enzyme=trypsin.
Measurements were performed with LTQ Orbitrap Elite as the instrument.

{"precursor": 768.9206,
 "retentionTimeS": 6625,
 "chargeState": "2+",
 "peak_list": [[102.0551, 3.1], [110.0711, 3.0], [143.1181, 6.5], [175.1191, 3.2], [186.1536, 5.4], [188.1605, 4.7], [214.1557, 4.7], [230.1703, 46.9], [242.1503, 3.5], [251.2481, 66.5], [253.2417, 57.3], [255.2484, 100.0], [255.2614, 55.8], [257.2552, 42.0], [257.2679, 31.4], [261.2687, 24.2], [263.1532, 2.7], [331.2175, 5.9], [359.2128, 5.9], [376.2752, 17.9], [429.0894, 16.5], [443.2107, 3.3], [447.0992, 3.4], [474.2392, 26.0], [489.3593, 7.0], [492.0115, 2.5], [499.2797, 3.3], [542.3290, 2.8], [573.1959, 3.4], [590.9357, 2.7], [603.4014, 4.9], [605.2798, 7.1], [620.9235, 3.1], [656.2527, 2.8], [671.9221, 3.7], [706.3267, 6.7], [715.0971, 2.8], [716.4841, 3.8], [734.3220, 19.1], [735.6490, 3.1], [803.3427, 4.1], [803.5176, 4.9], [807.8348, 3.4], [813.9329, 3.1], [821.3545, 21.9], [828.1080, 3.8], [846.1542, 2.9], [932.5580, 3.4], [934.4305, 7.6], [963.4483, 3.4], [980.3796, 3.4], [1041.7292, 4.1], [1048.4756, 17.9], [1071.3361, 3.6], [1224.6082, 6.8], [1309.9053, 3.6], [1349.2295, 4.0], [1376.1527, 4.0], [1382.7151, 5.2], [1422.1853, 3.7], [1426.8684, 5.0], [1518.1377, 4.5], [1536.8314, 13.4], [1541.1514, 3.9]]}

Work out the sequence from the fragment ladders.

Neutral precursor mass: 1535.827 Da, from m/z 768.9206 at charge 2+.

y series, read from the C-terminus, starting from water plus a proton (19.018):
y1 376.2752: +357.2574 = K(+229.16)
y2 489.3593: +113.0841 = L/I
y3 603.4014: +114.0421 = N
y4 716.4841: +113.0827 = L/I
y5 803.5176: +87.0335 = S
y6 932.5580: +129.0404 = E
MH+ - last y ion: 604.28 = an unresolved gap

From the N-terminus, the b series, with one proton (1.007) as its origin:
b1 359.2128: +358.2055 = E with the terminal +229.16
b2 474.2392: +115.0264 = D
b3 605.2798: +131.0406 = M
b4 734.3220: +129.0422 = E
b5 821.3545: +87.0325 = S
b6 934.4305: +113.0760 = L/I
b7 1048.4756: +114.0451 = N
Step from the final b ion to the whole peptide (MH+ - H2O): 470.35 = maybe K(+229.16) + L/I; order not shown

The matched peptide reads [TMT6plex]-EDMESLNLK[TMT6plex] and has a calculated mass of 1535.827 Da. These steps cannot tell L from I.

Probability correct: 99%
Explained peaks:
| m/z | ion |
|---|---|
| 102.06 | E immonium |
| 230.17 | tag ion |
| 331.22 | a1 |
| 359.21 | b1 |
| 376.28 | y1 |
| 474.24 | b2 |
| 489.36 | y2 |
| 603.40 | y3 |
| 605.28 | b3 |
| 706.33 | a4 |
| 716.48 | y4 |
| 734.32 | b4 |
| 803.34 | b5-H2O |
| 803.52 | y5 |
| 821.35 | b5 |
| 932.56 | y6 |
| 934.43 | b6 |
| 1048.48 | b7 |
| 1536.83 | precursor |